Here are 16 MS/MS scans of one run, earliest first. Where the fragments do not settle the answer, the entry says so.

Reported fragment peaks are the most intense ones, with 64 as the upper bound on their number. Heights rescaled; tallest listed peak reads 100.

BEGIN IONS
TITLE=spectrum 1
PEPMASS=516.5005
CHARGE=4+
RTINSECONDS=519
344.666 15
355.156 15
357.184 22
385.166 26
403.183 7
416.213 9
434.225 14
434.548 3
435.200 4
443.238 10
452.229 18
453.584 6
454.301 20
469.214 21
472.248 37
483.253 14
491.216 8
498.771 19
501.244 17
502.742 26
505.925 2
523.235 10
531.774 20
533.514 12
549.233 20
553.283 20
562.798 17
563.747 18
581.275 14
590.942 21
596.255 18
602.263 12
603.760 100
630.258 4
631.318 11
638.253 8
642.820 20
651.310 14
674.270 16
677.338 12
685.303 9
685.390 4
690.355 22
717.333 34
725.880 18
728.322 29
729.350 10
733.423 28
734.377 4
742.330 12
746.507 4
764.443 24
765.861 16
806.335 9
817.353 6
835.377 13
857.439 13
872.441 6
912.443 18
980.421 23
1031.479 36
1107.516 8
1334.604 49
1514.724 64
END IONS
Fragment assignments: y4 (523.235), y5 (638.253), y8 (980.421), y10^2 (603.760), y11 (1334.604), y12^2 (717.333), y13^2 (765.861), b6 (729.350), b7 (857.439), internal KQEP (483.253)
Possible identities:
  M(+15.99)KQEPVKPEEGRDM(+31.99)ANR (40%)

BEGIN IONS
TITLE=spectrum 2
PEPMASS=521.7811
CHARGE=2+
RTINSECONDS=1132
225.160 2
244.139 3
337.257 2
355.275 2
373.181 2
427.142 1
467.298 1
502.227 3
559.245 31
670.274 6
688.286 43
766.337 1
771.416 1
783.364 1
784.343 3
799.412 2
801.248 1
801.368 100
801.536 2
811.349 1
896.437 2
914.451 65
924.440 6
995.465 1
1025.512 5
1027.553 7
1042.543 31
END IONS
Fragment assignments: y2 (244.139), y3 (373.181), y4 (502.227), y5 (559.245), y6 (688.286), y7 (801.368), y8 (914.451), b7 (799.412), y6-H2O (670.274), y7-H2O (783.364), y7-NH3 (784.343), y8-H2O (896.437), b2-NH3 (225.160), b3-H2O (337.257), a7 (771.416), p (1042.543)
Possible identities:
  KLLEGEES(-18.01)R (85%)

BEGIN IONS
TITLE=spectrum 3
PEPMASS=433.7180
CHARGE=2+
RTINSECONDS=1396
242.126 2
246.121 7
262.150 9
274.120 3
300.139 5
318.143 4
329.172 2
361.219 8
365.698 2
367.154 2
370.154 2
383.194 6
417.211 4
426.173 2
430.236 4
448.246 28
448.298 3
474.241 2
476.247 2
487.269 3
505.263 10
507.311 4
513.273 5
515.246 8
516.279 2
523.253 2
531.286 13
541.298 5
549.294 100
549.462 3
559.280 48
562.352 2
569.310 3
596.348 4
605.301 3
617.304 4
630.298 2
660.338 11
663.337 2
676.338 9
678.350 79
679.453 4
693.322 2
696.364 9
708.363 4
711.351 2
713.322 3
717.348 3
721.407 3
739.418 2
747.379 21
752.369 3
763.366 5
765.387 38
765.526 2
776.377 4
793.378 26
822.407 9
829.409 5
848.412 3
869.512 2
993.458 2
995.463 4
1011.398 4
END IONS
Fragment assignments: y2 (262.150), y3 (361.219), y4 (448.246), y5 (531.286), y6 (678.350), y7 (765.387), y7^2 (383.194), b6 (605.301), y4-H2O (430.236), y5-H2O (513.273), y6-H2O (660.338), y7-H2O (747.379), b3-H2O (318.143), internal FT(-18.01)SV (417.211)
Possible identities:
  TSFT(-18.01)SVSR (75%)
  TSFTS(-18.01)VSR (5%)
  TS(-18.01)FTSVSR (5%)
Too few site-determining ions to place the modification firmly.

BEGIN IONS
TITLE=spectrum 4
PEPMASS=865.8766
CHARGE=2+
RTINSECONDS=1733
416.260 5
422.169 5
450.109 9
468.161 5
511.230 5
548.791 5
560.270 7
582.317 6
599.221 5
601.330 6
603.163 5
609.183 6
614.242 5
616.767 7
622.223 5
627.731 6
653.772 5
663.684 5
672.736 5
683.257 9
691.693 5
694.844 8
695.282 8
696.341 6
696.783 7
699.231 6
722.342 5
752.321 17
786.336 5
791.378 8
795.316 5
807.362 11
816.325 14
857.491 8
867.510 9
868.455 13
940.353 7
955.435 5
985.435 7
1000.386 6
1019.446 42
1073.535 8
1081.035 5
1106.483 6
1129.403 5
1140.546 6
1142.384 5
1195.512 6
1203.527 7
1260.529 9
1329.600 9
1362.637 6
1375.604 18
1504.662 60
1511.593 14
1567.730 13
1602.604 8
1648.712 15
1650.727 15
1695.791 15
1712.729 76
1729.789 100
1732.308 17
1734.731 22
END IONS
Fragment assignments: y3 (416.260), y6 (807.362), y8 (1019.446), y9 (1106.483), y10 (1203.527), y11 (1260.529), y13^2 (752.321), b8-H2O (791.378)
Possible identities:
  QVQN(+0.98)GPSPDEM(+15.99)DIQR (90%)
  QVQN(+0.98)GPSP(+15.99)DEMDIQR (5%)
Too few site-determining ions to place the modification firmly.

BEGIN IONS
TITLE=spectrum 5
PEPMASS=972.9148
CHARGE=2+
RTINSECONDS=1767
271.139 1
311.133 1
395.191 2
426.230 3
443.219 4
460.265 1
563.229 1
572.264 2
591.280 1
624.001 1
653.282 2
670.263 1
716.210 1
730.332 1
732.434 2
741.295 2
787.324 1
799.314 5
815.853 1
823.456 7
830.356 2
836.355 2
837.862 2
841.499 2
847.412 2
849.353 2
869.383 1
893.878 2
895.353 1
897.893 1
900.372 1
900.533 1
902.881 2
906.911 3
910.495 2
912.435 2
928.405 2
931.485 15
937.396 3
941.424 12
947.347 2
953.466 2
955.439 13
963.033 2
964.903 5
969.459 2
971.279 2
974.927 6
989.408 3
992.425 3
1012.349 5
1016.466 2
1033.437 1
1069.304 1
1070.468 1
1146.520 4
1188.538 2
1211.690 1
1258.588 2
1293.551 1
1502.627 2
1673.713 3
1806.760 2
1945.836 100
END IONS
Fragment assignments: y3 (395.191), y7 (928.405), y12 (1502.627), y13^2 (787.324), y14^2 (837.862), y16^2 (937.396), b3 (271.139), b5 (443.219), b6 (572.264), b12 (1293.551), b7-NH3 (670.263), b8-NH3 (741.295)
Possible identities:
  AAQTAEDAMQIM(+31.99)EQM(+15.99)TK (30%)
  AAQTAEDAM(+15.99)QIM(+31.99)EQMTK (5%)
Too few site-determining ions to place the modification firmly.

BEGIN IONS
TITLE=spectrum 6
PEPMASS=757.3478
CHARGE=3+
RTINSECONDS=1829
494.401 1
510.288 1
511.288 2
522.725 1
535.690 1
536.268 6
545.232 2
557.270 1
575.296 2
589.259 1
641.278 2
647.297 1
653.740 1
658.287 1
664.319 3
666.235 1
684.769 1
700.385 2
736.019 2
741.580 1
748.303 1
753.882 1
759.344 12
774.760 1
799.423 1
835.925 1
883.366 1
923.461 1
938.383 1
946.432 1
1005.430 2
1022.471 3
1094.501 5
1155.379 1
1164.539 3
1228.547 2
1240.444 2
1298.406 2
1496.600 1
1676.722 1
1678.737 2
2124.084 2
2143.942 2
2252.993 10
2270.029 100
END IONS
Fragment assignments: y4 (536.268), y5 (664.319), y8 (1022.471), y10 (1164.539), b8 (1005.430), b10^2 (589.259), y5-NH3 (647.297), b6-H2O (759.344), b9-NH3^2 (545.232)
Possible identities:
  KLGEMW(+31.99)NNTAADDKQPYEK (20%)
  KLGEM(+31.99)WNNTAADDKQPYEK (15%)
Too few site-determining ions to place the modification firmly.

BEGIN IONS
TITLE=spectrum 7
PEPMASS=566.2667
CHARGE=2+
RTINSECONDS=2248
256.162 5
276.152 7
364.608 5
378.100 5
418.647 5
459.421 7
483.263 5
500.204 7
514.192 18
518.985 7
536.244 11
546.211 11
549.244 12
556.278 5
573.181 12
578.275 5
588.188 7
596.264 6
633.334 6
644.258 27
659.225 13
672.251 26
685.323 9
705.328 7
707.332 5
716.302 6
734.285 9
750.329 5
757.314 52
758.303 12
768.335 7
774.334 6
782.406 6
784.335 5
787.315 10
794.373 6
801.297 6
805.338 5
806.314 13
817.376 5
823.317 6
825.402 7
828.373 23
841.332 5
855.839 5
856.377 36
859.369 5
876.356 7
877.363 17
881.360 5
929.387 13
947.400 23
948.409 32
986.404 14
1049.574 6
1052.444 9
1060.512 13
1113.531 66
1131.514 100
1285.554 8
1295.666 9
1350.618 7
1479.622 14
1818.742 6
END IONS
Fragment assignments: y2 (276.152), y6 (734.285), y7 (805.338), y8 (876.356), y9 (947.400), b3 (256.162), b8 (757.314), b9 (856.377), y7-H2O (787.315), y9-H2O (929.387), a9 (828.373), p (1131.514)
Possible identities:
  ALAAAGYDVEK plus an aluminium ion in place of three protons (+23.958 Da), site not determined (90%)

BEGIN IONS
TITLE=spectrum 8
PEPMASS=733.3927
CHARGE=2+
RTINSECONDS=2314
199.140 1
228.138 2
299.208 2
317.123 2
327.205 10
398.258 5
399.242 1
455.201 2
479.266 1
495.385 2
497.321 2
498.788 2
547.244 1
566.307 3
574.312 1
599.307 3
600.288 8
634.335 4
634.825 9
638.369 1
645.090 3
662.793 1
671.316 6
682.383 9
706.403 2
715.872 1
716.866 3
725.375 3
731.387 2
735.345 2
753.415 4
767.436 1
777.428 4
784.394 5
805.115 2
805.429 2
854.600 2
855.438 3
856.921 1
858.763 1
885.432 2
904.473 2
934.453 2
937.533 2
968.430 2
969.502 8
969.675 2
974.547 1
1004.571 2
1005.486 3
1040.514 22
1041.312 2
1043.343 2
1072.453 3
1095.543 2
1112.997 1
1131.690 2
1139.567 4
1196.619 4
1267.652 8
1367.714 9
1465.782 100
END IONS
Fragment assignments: y4 (600.288), y5 (671.316), y7 (855.438), y8 (969.502), y9 (1040.514), y11 (1196.619), y12 (1267.652), y12^2 (634.335), b4 (327.205), b8 (682.383), y2-H2O (317.123), a4 (299.208), p (1465.782)
Possible identities:
  VVAGVANALAHKYH(+15.99) (50%)
  VVAGVANALAH(+15.99)KYH (20%)
Too few site-determining ions to place the modification firmly.

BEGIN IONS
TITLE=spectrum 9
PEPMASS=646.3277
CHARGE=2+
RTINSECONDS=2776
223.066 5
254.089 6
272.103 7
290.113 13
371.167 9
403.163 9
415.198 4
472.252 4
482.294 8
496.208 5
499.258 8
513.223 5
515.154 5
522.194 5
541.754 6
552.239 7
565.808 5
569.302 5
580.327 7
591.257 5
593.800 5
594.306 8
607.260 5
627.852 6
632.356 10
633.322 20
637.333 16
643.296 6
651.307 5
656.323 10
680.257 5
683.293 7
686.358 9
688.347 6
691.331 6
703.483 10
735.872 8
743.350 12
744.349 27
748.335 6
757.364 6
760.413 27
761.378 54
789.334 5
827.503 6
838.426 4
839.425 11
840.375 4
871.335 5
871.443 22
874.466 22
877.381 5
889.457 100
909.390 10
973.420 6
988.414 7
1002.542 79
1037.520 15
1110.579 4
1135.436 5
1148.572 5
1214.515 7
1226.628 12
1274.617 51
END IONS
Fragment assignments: y6 (632.356), y7 (760.413), y8 (889.457), y9 (1002.542), b2 (290.113), b6 (789.334), y8-H2O (871.443), b2-H2O (272.103)
Possible identities:
  AW(+31.99)IEQEGVTVK (90%)

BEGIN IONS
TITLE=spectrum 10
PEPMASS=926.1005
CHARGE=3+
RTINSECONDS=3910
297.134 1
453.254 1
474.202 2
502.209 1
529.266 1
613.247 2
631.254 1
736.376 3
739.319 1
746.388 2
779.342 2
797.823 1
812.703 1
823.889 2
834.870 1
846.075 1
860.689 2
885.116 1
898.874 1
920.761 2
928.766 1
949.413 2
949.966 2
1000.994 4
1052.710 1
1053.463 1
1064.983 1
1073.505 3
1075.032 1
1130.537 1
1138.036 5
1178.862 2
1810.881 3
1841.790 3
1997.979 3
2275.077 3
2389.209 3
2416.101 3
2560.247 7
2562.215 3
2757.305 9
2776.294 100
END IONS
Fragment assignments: y18 (1810.881), y21^2 (1073.505), y22 (2275.077), y22^2 (1138.036), y25 (2560.247), b5 (502.209), b6 (631.254), y14-NH3^2 (746.388), b6-H2O (613.247)
Possible identities:
  SEN(+0.98)GLEFTSSGSANTETTKVTGSLETK (55%)

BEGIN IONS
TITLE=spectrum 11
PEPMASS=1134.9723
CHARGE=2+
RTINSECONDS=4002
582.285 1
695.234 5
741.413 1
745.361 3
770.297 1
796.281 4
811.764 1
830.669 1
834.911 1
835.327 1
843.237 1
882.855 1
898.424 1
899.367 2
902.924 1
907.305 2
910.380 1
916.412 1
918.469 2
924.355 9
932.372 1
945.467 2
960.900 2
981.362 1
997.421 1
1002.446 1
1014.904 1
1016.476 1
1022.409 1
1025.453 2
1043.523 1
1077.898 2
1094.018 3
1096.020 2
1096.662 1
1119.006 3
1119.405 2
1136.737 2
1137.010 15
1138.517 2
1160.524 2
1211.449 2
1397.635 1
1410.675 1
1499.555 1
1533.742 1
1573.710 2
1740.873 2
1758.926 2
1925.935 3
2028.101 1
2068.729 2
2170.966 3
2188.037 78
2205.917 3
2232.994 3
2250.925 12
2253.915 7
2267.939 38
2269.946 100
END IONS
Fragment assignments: y5 (745.361), y9 (1160.524), b6 (695.234), b7 (796.281), b8 (924.355), b9 (981.362), b8-NH3 (907.305)
Possible identities:
  DMGEM(+31.99)VTQGQTDAQYM(+15.99)FLR (25%)
  DM(+31.99)GEMVTQGQTDAQYM(+15.99)FLR (15%)
Too few site-determining ions to place the modification firmly.

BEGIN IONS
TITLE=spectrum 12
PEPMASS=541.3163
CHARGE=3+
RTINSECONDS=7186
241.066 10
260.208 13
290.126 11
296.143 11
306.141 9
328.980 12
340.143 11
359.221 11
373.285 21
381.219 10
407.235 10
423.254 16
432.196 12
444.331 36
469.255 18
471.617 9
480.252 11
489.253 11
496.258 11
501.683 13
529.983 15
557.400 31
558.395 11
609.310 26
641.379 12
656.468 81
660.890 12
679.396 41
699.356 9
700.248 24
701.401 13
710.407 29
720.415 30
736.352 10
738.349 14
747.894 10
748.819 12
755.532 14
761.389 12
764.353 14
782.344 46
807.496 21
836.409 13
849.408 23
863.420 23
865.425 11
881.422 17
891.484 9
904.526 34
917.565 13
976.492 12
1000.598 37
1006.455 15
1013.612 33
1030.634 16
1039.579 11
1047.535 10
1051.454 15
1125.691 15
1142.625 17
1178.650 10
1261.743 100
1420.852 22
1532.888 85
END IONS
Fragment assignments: y3 (373.285), y5 (557.400), y6 (656.468), y7 (755.532), y9 (1013.612), b5 (496.258), b11 (1178.650), y11-H2O (1261.743), y13-H2O^2 (710.407), y14-H2O (1532.888), b8-H2O (849.408), b10-H2O (1047.535)
Possible identities:
  ALTGH(+15.99)LEEVVLALLK (50%)

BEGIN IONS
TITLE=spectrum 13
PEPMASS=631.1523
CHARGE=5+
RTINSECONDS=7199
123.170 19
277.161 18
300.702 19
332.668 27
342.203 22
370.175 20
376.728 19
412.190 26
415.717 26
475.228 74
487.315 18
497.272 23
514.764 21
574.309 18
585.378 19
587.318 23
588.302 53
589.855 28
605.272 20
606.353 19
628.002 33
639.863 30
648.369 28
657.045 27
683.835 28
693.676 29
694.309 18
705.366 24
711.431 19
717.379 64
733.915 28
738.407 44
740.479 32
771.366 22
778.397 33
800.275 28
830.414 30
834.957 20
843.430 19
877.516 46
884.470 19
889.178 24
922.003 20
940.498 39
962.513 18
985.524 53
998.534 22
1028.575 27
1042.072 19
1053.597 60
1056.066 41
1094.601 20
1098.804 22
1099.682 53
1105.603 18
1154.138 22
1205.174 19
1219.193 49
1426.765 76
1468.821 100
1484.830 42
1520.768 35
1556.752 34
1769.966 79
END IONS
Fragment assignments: no assignments
Possible identities: unassigned

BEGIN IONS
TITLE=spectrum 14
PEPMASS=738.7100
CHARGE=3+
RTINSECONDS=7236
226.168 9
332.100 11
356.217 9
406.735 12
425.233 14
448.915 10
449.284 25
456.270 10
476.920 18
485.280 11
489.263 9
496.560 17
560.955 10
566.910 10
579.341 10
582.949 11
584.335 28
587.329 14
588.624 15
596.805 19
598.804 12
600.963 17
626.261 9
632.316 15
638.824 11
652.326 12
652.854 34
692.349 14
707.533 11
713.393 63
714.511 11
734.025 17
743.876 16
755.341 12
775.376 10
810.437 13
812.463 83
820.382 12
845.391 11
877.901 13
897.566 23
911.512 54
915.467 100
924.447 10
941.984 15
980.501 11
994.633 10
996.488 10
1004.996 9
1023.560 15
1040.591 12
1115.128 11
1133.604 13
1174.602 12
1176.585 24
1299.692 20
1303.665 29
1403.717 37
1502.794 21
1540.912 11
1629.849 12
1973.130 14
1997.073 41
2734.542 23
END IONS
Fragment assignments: y7 (713.393), y8 (812.463), y8^2 (406.735), y11^2 (584.335), b17 (1629.849), b19^2 (915.467)
Possible identities:
  ATNGSGQATSTAELLVKAETAPP (55%)

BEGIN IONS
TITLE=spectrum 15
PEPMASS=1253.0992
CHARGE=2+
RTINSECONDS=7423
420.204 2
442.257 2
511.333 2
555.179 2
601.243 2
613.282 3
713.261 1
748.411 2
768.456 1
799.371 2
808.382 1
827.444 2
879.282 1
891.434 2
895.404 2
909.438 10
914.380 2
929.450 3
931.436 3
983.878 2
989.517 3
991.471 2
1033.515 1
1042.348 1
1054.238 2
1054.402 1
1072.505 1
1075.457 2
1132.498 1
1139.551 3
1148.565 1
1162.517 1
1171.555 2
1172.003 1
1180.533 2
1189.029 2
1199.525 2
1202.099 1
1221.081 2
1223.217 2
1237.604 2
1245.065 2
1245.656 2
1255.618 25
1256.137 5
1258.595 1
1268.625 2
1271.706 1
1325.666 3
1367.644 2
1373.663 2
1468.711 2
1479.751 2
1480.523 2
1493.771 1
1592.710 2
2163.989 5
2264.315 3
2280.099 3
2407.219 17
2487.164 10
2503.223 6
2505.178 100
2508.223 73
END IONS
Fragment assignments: y8 (909.438), y11 (1237.604), y19 (2163.989), b12 (1367.644), y8-H2O (891.434), y19-H3PO4^2 (1033.515), p (2505.178)
Possible identities:
  LLDFGSLS(+79.97)NLQVTQPTVGM(+15.99)NFK (25%)
  LLDFGS(+79.97)LSNLQVTQPTVGM(+15.99)NFK (20%)
Too few site-determining ions to place the modification firmly.

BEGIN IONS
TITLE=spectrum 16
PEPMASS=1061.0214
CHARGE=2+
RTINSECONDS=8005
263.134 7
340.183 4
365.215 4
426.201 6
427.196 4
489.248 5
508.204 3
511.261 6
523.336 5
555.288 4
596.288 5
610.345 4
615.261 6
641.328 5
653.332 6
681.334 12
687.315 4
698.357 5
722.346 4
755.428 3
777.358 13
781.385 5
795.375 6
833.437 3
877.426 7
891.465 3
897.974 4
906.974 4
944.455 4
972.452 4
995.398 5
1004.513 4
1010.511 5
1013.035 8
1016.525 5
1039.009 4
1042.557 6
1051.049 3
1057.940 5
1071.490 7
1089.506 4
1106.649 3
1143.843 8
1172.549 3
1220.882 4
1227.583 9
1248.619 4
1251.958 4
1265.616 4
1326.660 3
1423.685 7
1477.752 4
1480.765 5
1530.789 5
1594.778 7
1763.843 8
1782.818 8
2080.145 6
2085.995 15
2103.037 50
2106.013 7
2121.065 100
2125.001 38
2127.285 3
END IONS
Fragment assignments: no assignments
Possible identities: no confident match

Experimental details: Species: Homo sapiens. Sample conditions: material: esophageal biopsy. Proteins were digested with trypsin. The instrument used was timsTOF Pro 2.